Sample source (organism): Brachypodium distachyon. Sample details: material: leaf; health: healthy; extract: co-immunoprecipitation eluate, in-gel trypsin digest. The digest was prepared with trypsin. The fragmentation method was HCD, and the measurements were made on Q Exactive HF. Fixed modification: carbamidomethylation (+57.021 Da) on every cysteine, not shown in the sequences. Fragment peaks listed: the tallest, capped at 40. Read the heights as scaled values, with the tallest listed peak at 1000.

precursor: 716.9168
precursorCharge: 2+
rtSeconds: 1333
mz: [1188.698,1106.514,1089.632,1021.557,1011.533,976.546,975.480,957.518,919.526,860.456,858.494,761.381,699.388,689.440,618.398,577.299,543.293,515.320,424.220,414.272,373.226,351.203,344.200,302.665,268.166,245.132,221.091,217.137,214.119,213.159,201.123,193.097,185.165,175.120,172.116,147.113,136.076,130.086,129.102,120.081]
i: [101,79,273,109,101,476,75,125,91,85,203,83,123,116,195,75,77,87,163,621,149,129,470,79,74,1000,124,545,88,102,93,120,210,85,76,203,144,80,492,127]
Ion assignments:
  120.081 immonium F
  129.102 y1-H2O
  130.086 y1-NH3
  147.113 y1
  185.165 int(LV-CO)
  213.159 int(LV)
  217.137 a2
  245.132 b2
  344.200 b3
  373.226 int(PFK)
  618.398 y5
  689.440 y6
  919.526 y8
  976.546 y9
  1089.632 y10
  1188.698 y11
Candidate peptides:
1) MLVIGTEAPFKVK (confidence 99%)
Molecular formula: C67H113N15O17S | Mass error: +2.2 ppm | Protein: Elongation factor 1-gamma 2 (LOC100832936, I1GXU5) | Protein positions: 339-351 | Organism: Brachypodium distachyon | Precursor neutral mass: 1431.819 Da | Residues the ladder does not order: M1-L2, T6-E7, P9-V12